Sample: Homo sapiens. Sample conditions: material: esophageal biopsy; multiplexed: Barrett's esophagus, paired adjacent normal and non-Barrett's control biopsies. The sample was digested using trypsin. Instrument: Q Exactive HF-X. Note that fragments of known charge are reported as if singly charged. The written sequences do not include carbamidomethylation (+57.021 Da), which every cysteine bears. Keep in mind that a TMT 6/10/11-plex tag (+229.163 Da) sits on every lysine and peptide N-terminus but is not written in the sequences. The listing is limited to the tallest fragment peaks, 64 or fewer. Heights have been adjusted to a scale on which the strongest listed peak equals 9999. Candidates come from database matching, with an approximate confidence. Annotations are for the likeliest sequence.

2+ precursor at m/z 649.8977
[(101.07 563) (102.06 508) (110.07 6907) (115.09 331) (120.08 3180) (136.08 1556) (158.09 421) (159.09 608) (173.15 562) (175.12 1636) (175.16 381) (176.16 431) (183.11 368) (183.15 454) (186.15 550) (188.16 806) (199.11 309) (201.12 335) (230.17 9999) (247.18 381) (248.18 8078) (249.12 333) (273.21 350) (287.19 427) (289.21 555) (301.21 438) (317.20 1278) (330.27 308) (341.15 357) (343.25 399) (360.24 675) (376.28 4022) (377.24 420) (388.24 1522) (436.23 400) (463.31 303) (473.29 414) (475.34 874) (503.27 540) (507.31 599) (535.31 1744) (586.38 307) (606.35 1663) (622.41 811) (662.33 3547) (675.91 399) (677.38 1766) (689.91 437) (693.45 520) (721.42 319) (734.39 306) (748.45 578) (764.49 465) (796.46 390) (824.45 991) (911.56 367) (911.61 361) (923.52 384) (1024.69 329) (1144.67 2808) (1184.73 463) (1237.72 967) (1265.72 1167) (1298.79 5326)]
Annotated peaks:
y1 376.28
y2 475.34
y3 622.41
y4 693.45
y5 764.49
y6 911.56
b1 317.20
b2 388.24
b3 535.31
b4 606.35
b5 677.38
b6 824.45
b7 923.52
a1 289.21
a2 360.24
a3 507.31
a6 796.46
parent 1298.79
Imm-F 120.08
cleaved tag 230.17
Peptide matches: {"SAFAAFVK": "almost certain"}
PTMs: only the fixed ones
Elemental formula: C57[13C]8H101N11[15N]2O14
Monoisotopic mass: 1297.7800 Da
Explained intensity: 47%
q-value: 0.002
Species: Homo sapiens
Measured neutral mass: 1297.781 Da
Stretches of unproven order: none